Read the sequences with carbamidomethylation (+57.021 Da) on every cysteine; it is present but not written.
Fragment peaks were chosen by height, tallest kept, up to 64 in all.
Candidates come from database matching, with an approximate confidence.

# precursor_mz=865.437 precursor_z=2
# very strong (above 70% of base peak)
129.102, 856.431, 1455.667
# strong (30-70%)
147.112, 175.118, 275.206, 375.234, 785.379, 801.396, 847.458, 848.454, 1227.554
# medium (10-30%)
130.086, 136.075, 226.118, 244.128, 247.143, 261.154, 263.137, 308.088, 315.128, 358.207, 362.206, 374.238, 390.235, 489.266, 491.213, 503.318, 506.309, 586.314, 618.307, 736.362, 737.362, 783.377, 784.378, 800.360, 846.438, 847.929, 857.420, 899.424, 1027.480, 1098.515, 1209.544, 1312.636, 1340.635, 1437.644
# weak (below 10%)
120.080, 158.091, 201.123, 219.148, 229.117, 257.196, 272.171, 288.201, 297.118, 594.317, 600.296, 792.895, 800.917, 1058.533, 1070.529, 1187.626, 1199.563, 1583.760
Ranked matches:
* ENAIDRAEQAEIDKK (confidence 0.99)
Formula: C71H120N22O28; Calculated monoisotopic mass: 1728.8642 Da; Share of listed intensity explained: 47%; Cleavages seen: 10 of 14; Organism: Danio rerio; Order taken from the database: N2-A3, I4-D5, R6-E8
Peak identities:
mz,ion
129.102,y1-H2O
1455.667,b13
856.431,prec-H2O²⁺
275.206,y2
1227.554,b11
147.112,y1
1340.635,b12
390.235,y3
130.086,y1-NH3
899.424,b8
503.318,y4
783.377,b14-H2O²⁺
1027.480,b9
1098.515,b10
1437.644,b13-H2O
1209.544,b11-H2O
1312.636,a12
315.128,b3
1187.626,y10
594.317,y10²⁺
297.118,b3-H2O
257.196,y2-H2O
800.917,y14²⁺
1199.563,a11
1583.760,b14

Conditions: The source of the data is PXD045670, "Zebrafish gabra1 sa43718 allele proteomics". Derived from Danio rerio. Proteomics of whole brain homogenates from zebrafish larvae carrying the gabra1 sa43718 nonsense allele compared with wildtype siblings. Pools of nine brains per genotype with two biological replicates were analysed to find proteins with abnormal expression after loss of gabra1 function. Sample details: material: whole brain homogenate. Digest: trypsin. MS instrument: Q Exactive.